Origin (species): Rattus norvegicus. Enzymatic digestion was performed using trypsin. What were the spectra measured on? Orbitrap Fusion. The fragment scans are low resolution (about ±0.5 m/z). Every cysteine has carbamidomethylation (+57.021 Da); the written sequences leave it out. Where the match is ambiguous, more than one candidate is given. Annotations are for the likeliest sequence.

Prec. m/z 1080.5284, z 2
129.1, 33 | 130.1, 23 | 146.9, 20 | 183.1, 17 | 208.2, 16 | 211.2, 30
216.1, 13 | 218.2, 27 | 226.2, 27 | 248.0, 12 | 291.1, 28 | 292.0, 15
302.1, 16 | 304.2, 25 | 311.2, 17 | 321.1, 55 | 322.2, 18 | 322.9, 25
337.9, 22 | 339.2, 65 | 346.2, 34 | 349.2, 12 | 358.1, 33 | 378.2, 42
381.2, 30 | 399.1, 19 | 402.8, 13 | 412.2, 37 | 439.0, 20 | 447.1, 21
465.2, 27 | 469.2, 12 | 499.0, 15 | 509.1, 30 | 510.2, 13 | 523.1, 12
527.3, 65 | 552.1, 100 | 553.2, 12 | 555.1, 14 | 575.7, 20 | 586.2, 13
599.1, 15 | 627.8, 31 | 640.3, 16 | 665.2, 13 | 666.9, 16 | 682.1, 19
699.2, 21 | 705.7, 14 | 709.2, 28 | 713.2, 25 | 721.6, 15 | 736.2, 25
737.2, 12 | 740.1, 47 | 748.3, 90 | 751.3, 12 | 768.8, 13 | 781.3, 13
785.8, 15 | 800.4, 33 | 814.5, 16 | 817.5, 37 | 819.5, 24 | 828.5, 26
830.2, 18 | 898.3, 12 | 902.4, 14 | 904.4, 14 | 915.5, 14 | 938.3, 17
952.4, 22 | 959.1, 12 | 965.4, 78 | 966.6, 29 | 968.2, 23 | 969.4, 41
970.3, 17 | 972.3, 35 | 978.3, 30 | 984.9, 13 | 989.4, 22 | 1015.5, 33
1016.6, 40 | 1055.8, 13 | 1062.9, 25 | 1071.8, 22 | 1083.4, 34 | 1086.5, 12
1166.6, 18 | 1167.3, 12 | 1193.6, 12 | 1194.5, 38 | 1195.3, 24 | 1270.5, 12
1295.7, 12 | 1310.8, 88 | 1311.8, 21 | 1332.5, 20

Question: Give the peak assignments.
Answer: y1-H2O = 129.1, y1 = 146.9, b2-H2O = 208.2, y2-H2O = 216.1, b2 = 226.2, y3 = 291.1, a3 = 311.2, b3-H2O = 321.1, b3 = 339.2, y4 = 378.2, y5 = 465.2, b5-H2O = 509.1, b5 = 527.3, y6 = 552.1, y6 isotope = 553.2, y7 = 665.2, y13++ = 666.9, y8 = 736.2, y8 isotope = 737.2, b14++ = 748.3, y15++ = 768.8, y16++ = 817.5, b8 = 828.5, b9 = 965.4, b9 isotope = 966.6, y19++ = 968.2, y20++ = 1016.6, p-H2O++ = 1071.8, b11 = 1166.6, b12 = 1295.7, y13 = 1332.5

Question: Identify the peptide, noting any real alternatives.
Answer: KPLSTPGFHNSEEAISSSGSK 0.99

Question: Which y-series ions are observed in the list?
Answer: y1, y3, y4, y5, y6, y7, y8, y13, y15, y16, y19 and y20.